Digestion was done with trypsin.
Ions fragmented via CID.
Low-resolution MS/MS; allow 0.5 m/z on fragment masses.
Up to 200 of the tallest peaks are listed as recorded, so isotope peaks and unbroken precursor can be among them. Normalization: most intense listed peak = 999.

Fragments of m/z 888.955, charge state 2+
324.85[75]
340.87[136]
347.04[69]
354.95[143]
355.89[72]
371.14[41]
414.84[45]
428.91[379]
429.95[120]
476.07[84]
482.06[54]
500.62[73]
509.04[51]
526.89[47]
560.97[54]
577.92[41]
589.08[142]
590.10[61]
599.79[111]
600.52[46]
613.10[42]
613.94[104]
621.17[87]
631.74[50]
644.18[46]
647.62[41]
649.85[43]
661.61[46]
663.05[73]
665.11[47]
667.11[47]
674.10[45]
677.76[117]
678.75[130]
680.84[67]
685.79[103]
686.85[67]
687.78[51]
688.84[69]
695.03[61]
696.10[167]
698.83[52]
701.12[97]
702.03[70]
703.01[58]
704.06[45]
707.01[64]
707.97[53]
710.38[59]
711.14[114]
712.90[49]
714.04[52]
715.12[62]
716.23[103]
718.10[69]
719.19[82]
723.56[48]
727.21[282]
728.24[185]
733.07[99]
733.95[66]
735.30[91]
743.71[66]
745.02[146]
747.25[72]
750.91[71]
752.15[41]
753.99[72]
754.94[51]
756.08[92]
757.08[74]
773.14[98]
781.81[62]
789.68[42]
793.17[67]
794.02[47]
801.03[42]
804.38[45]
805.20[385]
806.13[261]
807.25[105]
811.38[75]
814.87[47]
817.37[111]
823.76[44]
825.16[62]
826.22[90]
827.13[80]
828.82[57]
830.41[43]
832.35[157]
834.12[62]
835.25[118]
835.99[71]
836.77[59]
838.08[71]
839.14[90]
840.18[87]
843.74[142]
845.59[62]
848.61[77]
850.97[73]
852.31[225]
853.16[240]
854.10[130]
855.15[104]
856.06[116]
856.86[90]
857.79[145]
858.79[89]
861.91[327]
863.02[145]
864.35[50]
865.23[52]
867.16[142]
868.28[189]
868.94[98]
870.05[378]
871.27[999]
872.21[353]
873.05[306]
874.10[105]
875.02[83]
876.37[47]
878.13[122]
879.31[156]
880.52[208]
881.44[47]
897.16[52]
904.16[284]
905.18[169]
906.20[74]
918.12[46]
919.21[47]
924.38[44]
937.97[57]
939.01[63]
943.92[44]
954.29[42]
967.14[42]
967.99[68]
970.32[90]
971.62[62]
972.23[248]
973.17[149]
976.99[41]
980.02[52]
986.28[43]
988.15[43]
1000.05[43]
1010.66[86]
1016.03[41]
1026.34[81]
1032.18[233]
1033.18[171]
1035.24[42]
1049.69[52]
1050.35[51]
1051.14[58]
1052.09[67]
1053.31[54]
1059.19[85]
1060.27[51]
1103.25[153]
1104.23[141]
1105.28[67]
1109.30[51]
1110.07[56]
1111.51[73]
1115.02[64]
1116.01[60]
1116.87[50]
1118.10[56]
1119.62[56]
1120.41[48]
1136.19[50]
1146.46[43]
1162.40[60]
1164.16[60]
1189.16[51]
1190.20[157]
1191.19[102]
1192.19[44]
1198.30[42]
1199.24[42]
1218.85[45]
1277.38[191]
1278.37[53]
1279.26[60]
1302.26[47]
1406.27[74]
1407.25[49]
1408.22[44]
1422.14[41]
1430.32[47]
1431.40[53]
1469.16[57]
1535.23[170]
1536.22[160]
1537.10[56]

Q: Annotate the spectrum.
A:
347.04,y3
476.07,y4
589.08,y5
718.10,y6
805.20,y7
904.16,y8
1032.18,y9
1103.25,y10
1190.20,y11
1277.38,y12
1535.23,y14
832.35,y15^2
674.10,b6
745.02,b7
972.23,b9
1059.19,b10
1430.32,b13
701.12,y6-17
727.21,b7-18
856.06,b8-17
590.10,y5+i
905.18,y8+i
973.17,b9+i
1033.18,y9+i
1060.27,b10+i
1191.19,y11+i
1278.37,y12+i
1536.22,y14+i

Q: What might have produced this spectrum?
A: LKEESSAQVSELEATR - very high

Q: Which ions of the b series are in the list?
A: b6, b7, b9, b10 and b13.

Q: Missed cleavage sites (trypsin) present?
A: 1 missed, following K2.